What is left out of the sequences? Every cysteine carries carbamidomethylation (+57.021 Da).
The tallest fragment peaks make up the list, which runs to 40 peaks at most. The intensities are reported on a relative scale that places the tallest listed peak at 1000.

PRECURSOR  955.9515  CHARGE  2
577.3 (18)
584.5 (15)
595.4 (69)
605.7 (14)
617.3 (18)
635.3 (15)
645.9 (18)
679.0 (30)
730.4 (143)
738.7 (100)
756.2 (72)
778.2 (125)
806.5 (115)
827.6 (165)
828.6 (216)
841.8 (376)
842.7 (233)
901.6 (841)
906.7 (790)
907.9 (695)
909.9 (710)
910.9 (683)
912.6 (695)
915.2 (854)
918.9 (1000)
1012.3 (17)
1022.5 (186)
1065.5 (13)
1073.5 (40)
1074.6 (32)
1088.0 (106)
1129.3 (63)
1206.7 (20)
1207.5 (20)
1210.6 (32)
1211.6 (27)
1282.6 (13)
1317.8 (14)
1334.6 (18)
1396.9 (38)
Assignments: 1073.5 -> y10 | 1210.6 -> y11 +H | 1396.9 -> y13 +GE | 1206.7 -> b12 | 1334.6 -> b13 +Q | 1074.6 -> y10 M+1 | 1211.6 -> y11 M+1
Best candidate: NLSTVGEHSSGHQQSTNK (0.90)
Elemental formula: C76H123N27O31
Calculated mass: 1909.8878 Da
Mass error: +0.3 ppm
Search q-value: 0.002
Species: Saccharomyces cerevisiae
Measured neutral mass: 1909.888 Da
Order not shown by the fragments: N1-V5, G6-E7, S9-H12, Q14-K18

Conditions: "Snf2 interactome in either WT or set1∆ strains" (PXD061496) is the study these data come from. organism=Saccharomyces cerevisiae. Sample conditions: material: Snf2-GFP affinity purification; extract: GFP nanobody pull-down, in-gel trypsin digest. The protease used was trypsin. MS instrument: Orbitrap Fusion. Fragments were measured at unit resolution, so match them within 0.5 m/z.